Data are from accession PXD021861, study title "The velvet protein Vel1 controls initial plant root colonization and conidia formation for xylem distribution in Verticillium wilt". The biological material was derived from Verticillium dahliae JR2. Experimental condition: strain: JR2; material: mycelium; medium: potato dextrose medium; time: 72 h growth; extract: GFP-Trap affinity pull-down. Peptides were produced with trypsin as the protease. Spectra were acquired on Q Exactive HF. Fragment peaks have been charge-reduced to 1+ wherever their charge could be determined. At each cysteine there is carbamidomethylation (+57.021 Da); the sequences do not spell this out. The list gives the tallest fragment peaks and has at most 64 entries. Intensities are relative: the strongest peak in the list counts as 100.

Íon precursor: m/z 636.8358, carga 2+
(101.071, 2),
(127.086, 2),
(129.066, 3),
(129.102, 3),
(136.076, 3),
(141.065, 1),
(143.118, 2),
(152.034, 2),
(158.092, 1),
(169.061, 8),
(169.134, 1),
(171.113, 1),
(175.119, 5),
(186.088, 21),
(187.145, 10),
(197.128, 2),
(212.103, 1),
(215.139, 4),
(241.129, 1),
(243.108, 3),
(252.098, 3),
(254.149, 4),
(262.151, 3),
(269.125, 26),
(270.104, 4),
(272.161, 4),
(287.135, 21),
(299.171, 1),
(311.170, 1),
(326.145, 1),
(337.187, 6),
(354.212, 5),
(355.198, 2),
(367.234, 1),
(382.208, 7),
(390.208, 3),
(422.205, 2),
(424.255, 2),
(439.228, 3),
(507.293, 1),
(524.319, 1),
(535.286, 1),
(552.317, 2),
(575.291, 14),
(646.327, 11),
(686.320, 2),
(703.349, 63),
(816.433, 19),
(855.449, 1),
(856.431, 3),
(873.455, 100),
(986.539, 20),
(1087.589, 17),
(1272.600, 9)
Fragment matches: y1 (175.119), y2 (262.151), y3 (390.208), y5 (575.291), y6 (646.327), y7 (703.349), y8 (816.433), y9 (873.455), y10 (986.539), y11 (1087.589), b2 (186.088), b3 (287.135), y7-NH3 (686.320), y9-H2O (855.449), y9-NH3 (856.431), y11-H2O++ (535.286), b2-NH3 (169.061), b3-H2O (269.125), b4-H2O (382.208), b5-H2O (439.228), b6-H2O (552.317), a2 (158.092), internal GA (129.066), internal IG-CO (143.118), internal IG (171.113), internal TI-CO (187.145), internal TI-H2O (197.128), internal TI (215.139), internal TIG-H2O (254.149), internal TIG (272.161), internal GLGA (299.171), immonium Q (101.071)
Peptide: GQTIGLGAGQQSR
How sure: very high
Not ruled out: n/a
Chemical formula: C51H89N19O19
Intensity explained: 87%
Bonds covered: 10 of 12
From protein: MGS-like domain-containing protein (BJF96_g4752, A0A2J8CVR0)
Position in protein: 440-452